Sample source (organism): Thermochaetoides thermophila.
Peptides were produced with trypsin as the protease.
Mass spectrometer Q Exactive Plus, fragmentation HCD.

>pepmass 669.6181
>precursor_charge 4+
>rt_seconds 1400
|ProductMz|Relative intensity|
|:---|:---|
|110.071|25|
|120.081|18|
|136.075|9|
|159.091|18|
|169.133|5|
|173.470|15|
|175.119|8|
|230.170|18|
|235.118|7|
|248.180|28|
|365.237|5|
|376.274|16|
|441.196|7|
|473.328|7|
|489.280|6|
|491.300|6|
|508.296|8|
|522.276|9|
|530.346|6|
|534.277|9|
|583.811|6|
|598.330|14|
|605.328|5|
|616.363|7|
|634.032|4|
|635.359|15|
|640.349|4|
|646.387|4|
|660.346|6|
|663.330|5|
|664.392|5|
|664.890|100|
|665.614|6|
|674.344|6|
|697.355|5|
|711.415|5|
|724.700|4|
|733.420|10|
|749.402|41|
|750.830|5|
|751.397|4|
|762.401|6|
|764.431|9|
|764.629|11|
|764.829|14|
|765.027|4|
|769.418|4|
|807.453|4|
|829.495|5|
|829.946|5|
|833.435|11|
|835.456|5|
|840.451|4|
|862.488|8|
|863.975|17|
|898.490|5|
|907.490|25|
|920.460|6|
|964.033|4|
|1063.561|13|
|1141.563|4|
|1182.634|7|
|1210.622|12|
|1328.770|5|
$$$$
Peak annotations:
175.119 → y1 +R
616.363 → y9++
1328.770 → y10 +P
664.890 → y10++
733.420 → y11++ +H
489.280 → y11+++
835.456 → y13++ +GF
863.975 → y14++ +G
907.490 → y15++ +S
605.328 → y15+++
964.033 → y16++ +I
522.276 → b2 +(+229.16)-YE
635.359 → b3 +L
749.402 → b4 +N
862.488 → b5 +I
1063.561 → b8 +SGG
1210.622 → b9 +F
674.344 → b10++ +H
898.490 → y15-H2O++
365.237 → a1
1182.634 → a9
235.118 → HP internal
110.071 → imm H
120.081 → imm F
136.075 → imm Y
230.170 → tag ion
Interpretation: (+229.16)-YELNISGGFHPGDK(+229.16)VVEVTR (confidence 99%)
Chemical formula: C115[13C]8H193N29[15N]2O35
Precursor error: -1.9 ppm
Source protein: alpha-amylase (CTHT_0020660, G0S3D9)
Organism: Chaetomium thermophilum
Neutral mass: 2674.443 Da